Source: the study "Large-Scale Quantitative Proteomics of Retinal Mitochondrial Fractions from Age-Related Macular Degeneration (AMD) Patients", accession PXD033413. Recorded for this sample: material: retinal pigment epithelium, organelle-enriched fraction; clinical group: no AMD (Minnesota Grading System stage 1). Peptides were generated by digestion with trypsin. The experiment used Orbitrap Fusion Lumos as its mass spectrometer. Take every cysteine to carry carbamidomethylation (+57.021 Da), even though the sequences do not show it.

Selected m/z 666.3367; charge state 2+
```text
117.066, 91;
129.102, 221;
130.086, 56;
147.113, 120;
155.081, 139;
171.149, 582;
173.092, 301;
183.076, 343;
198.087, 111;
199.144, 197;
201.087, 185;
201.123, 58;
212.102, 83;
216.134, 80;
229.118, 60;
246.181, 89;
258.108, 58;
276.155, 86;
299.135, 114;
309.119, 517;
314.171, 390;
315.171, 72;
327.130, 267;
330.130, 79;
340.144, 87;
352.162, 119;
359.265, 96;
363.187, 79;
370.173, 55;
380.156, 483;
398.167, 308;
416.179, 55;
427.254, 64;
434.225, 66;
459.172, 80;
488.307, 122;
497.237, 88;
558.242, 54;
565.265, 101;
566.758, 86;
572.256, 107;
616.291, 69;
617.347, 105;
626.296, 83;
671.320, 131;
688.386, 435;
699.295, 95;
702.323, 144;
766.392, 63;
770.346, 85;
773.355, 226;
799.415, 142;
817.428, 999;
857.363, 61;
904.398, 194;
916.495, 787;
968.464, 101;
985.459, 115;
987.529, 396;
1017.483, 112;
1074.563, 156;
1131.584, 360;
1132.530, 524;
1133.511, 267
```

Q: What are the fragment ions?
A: 129.10 = y1-H2O, 130.09 = y1-NH3, 147.11 = y1, 173.09 = a2, 183.08 = b2-H2O, 201.09 = b2, 201.12 = internal VE-CO, 229.12 = internal VE, 246.18 = y2, 258.11 = b3, 327.13 = b4-H2O, 330.13 = internal EAE, 359.27 = y3, 398.17 = b5-H2O, 416.18 = b5, 459.17 = internal EAEE, 488.31 = y4, 497.24 = b6-H2O, 617.35 = y5, 688.39 = y6, 799.42 = y7-H2O, 817.43 = y7, 916.50 = y8, 987.53 = y9, 1074.56 = y10, 1131.58 = y11

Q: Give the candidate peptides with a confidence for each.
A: {"EAGSAVEAEELVK": "very high"}
Likely also present: VVDLMAHMASKE/2 at m/z 665.83, with 199.14 = b2, 276.16 = y2, 314.17 = b3, 363.19 = y3, 427.25 = b4, 434.23 = y4, 565.27 = y5, 702.32 = y6, 766.39 = b7, 773.36 = y7, 904.40 = y8, 968.46 = b9, 1017.48 = y9